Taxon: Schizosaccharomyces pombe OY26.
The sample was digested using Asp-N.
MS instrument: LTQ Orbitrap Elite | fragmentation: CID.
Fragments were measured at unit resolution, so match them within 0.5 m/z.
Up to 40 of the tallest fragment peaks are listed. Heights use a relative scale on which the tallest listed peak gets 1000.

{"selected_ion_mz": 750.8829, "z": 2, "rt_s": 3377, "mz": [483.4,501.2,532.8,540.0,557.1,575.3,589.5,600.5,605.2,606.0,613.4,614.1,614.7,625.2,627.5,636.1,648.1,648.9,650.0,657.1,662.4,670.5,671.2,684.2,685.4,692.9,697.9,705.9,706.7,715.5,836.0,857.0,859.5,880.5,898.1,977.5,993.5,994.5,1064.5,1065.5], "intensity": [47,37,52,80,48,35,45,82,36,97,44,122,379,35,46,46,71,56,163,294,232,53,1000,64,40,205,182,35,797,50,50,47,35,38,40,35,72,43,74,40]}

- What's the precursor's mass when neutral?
  The m/z less the proton mass (1.00728), all multiplied by 2, is 1499.751 Da.

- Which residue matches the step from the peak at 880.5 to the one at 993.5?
  The match is leucine or isoleucine (L/I): gap 113.0, residue mass 113.1.

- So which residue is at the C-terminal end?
  That is alanine (A).

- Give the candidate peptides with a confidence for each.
  DFTHKNHIAYIAA
How sure: 99%
Other contenders: none

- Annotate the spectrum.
  b4: 501.2
b10++: 614.7
b11++: 671.2
b12++: 706.7
b7: 880.5
b8: 993.5
b8 13C: 994.5
b9: 1064.5
b9 13C: 1065.5

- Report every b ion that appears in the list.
  b4, b7, b8, b9, b10, b11 and b12.

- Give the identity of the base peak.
  Peak m/z 671.2 -> b11++: the first 11 residues (DFTHKNHIAYI), charge 2+.

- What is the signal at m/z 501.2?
  It is b4 at m/z 501.2: the first 4 residues (DFTH), charge 1+.

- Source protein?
  Ubiquitin-activating enzyme E1 1 (ptr3, O94609), residues 141 to 153.